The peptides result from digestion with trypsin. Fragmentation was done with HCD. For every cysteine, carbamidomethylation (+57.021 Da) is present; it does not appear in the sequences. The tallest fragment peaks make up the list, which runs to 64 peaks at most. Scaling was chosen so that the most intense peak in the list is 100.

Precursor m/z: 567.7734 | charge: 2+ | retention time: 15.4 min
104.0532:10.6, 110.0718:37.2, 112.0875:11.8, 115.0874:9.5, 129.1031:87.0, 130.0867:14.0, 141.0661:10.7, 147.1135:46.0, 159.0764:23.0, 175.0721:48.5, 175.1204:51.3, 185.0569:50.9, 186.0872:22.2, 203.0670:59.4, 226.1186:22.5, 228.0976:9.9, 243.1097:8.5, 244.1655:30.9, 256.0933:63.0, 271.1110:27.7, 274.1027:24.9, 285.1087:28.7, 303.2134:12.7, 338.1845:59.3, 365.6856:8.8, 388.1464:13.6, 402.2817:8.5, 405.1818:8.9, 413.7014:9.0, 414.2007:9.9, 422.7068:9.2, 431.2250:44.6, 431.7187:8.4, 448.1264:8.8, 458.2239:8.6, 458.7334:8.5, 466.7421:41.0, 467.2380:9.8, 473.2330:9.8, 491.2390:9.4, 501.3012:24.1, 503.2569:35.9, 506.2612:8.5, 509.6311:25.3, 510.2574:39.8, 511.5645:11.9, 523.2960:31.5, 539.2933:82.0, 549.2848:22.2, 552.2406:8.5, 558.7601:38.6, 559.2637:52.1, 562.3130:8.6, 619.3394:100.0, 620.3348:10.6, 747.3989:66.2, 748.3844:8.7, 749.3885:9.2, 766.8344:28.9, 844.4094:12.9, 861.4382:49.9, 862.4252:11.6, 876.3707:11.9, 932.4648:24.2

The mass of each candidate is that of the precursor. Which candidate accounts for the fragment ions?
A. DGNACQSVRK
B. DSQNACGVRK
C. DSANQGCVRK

Option: C; peptide: DSANQGCVRK. Matching the b and y ions to the spectrum gives 4 for A, 8 for B and 14 for C.

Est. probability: 99%
Annotation: 112.0875 is imm. R-NH3; 129.1031 is y1-H2O; 130.0867 is y1-NH3; 141.0661 is internal SA-H2O; 147.1135 is y1; 159.0764 is internal SA; 175.0721 is a2; 185.0569 is b2-H2O; 186.0872 is internal AN; 203.0670 is b2; 243.1097 is internal NQ; 256.0933 is b3-H2O; 274.1027 is b3; 303.2134 is y2; 365.6856 is y6-NH3++; 388.1464 is b4; 402.2817 is y3; 422.7068 is y7-NH3++; 431.2250 is y7++; 458.2239 is y8-NH3++; 466.7421 is y8++; 473.2330 is internal GCVR; 510.2574 is y9++; 558.7601 is precursor-H2O++; 559.2637 is precursor-NH3++; 562.3130 is y4; 619.3394 is y5; 747.3989 is y6; 844.4094 is y7-NH3; 861.4382 is y7; 932.4648 is y8